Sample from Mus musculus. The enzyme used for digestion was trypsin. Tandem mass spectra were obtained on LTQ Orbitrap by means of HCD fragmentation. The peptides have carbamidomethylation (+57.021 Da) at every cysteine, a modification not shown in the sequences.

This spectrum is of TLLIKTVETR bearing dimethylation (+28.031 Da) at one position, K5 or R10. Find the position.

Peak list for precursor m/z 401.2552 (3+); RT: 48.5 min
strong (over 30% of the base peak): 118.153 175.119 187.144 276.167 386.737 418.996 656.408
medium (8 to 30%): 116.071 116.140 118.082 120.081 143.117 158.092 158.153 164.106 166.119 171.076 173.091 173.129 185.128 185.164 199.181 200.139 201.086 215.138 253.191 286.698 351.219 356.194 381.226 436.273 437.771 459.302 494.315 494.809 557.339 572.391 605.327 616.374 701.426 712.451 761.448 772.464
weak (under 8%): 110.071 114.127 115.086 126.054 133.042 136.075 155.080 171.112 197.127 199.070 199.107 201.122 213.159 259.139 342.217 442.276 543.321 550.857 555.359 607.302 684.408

Site assignment: K5 (TLLIK[+28.0313]TVETR). The ion evidence from y1 at 175.119, y2 at 276.167 and y5 at 605.327 matches a modified K5 and not a modification on R10.

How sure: very likely
Fragment assignments:
- 158.092: y1-NH3
- 175.119: y1
- 187.144: a2
- 197.127: b2-H2O
- 215.138: b2
- 259.139: y2-NH3
- 276.167: y2
- 381.226: y6(2+)
- 437.771: y7(2+)
- 494.315: y8(2+)
- 550.857: y9(2+)
- 605.327: y5
- 761.448: y6